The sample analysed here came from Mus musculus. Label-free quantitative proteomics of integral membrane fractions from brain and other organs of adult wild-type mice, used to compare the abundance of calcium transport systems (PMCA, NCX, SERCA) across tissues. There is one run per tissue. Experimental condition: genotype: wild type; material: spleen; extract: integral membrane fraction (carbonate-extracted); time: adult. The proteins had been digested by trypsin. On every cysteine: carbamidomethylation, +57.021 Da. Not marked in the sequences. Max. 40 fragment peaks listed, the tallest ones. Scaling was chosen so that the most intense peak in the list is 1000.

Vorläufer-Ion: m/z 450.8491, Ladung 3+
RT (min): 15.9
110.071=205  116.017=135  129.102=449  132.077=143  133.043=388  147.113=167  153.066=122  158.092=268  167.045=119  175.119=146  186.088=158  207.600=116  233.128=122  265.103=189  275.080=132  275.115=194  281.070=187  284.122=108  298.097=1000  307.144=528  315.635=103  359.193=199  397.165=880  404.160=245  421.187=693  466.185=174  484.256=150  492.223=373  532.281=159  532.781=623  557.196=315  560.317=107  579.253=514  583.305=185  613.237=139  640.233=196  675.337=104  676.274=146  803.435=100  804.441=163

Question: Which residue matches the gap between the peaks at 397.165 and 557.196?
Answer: The gap is 160.031, which matches cysteine (C) with carbamidomethylation, residue mass 160.031.

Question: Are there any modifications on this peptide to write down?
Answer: The answer is no.

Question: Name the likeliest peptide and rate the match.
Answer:
  CHVCTNSANCK (confidence 99%)

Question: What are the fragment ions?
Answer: 110.071 (H immonium), 129.102 (y1-18), 133.043 (a1), 147.113 (y1), 158.092 (int(AN-28)), 186.088 (int(AN)), 275.080 (int(NC)), 298.097 (b2), 307.144 (y2), 397.165 (b3), 404.160 (y3-17), 421.187 (y3), 492.223 (y4), 557.196 (b4), 579.253 (y5), 640.233 (b5-18), 676.274 (y6-17)

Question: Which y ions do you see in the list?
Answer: y1, y2, y3, y4 and y5.

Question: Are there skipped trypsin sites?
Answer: The peptide contains none.

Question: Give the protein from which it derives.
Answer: Lymphocyte antigen 6D (Ly6d, P35459), residues 23 to 33.

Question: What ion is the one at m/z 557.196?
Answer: The ion observed at m/z 557.196 is b4. It represents the first 4 residues (CHVC), charge 1+.